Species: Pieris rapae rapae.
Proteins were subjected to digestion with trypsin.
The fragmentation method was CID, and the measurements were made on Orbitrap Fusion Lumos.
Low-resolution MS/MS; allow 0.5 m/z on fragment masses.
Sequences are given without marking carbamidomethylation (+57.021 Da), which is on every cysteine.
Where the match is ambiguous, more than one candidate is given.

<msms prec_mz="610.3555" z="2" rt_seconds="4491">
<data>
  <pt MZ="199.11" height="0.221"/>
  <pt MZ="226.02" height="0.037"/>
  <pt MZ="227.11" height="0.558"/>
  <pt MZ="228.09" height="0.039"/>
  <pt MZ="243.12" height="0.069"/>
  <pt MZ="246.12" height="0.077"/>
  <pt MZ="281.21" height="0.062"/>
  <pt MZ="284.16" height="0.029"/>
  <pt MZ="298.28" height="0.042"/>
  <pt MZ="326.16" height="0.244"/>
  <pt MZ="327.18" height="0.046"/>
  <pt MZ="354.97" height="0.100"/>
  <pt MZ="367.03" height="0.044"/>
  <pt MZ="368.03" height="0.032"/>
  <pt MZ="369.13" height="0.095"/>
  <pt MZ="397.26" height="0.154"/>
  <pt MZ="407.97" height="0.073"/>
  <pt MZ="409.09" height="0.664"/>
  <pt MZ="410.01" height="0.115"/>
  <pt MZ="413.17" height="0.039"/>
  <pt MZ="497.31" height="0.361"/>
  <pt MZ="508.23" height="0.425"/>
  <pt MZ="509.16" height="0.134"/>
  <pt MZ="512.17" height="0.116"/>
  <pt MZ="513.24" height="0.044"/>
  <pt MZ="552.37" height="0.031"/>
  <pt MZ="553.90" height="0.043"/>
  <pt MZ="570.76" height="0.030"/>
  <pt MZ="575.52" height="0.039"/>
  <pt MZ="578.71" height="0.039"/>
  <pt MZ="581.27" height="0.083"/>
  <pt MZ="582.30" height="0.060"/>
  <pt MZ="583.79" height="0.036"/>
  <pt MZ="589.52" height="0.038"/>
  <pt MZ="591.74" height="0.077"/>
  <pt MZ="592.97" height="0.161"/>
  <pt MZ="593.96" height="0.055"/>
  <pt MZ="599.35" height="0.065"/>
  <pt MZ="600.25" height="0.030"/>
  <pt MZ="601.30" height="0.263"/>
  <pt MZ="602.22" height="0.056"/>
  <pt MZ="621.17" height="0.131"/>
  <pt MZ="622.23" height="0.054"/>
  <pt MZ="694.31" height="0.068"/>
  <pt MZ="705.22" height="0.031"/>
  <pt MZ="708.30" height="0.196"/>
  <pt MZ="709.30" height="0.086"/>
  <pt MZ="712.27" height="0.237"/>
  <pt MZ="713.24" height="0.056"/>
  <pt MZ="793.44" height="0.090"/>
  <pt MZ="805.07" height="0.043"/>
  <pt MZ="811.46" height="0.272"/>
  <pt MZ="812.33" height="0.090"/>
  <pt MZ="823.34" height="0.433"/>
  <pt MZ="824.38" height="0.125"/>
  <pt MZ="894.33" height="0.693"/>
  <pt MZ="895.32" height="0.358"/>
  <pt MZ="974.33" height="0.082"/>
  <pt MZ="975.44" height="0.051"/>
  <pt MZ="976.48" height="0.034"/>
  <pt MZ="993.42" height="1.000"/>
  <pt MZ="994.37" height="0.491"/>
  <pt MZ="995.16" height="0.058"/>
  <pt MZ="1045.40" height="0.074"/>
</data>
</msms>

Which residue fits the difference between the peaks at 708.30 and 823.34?
The step is 115.04; aspartate (D) has residue mass 115.03 and matches it.

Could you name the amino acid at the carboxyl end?
Arginine (R)

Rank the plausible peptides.
LLVADSLVYAR
Chance of being right: 99%
Also possible: none in contention

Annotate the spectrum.
246.12: y2 | 409.09: y3 | 508.23: y4 | 621.17: y5 | 708.30: y6 | 823.34: y7 | 894.33: y8 | 993.42: y9 | 497.31: y9++ | 553.90: y10++ | 227.11: b2 | 326.16: b3 | 397.26: b4 | 512.17: b5 | 599.35: b6 | 712.27: b7 | 811.46: b8 | 974.33: b9 | 1045.40: b10 | 581.27: b6-H2O | 694.31: b7-H2O | 793.44: b8-H2O | 199.11: a2 | 298.28: a3 | 369.13: a4 | 601.30: p-H2O++ | 410.01: y3 13C | 509.16: y4 13C | 513.24: b5 13C | 600.25: b6 13C | 622.23: y5 13C | 709.30: y6 13C | 713.24: b7 13C | 812.33: b8 13C | 824.38: y7 13C | 895.32: y8 13C | 994.37: y9 13C